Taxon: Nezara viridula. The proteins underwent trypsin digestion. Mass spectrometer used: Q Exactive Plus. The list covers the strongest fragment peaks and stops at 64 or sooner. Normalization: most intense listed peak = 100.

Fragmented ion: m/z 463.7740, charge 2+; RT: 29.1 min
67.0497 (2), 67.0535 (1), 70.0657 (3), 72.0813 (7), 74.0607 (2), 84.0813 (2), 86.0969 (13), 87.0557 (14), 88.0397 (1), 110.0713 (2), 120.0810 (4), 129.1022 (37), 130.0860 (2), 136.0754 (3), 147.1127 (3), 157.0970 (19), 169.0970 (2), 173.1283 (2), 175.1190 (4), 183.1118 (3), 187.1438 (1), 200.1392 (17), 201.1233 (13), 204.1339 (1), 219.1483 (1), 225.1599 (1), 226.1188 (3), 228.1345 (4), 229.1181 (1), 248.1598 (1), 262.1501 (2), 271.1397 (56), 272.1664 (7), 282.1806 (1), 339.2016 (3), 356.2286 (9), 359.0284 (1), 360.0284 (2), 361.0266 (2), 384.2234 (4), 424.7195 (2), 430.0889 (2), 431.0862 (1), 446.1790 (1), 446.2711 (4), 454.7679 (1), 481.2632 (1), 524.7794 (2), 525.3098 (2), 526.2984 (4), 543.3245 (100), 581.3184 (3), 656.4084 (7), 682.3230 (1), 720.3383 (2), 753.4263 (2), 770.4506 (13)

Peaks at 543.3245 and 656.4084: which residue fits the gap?
Subtraction gives 113.0839, which matches the residue mass of leucine or isoleucine (L/I) (113.0841).

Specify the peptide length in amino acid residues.
The peptide is 9 residues long.

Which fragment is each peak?
ion	m/z
y1	175.12
y2	262.15
y4	446.27
y5	543.32
y5 2+	272.17
y6	656.41
y7	770.45
b2	157.10
b3	271.14
b4	384.22
y5-H2O	525.31
y5-NH3	526.30
y7-NH3	753.43
a2	129.10
a4	356.23
parent-H2O 2+	454.77
internal-PA	169.10
internal-LS-CO	173.13
internal-LS-H2O	183.11
internal-NI-CO	200.14
internal-LS	201.12
internal-NI	228.13
internal-IPA	282.18
Imm-P	70.07
Imm-V	72.08
Imm-L/I	86.10
Imm-N	87.06

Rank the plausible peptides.
GVNIPALSR - 0.99

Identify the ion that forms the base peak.
Ion: y5. m/z: 543.3245. Corresponds to the last 5 residues (PALSR), charge 1+.

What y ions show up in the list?
y1, y2, y4, y5, y6 and y7.

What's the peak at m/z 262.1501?
Identity of m/z 262.1501: y2 - the last 2 residues (SR), charge 1+.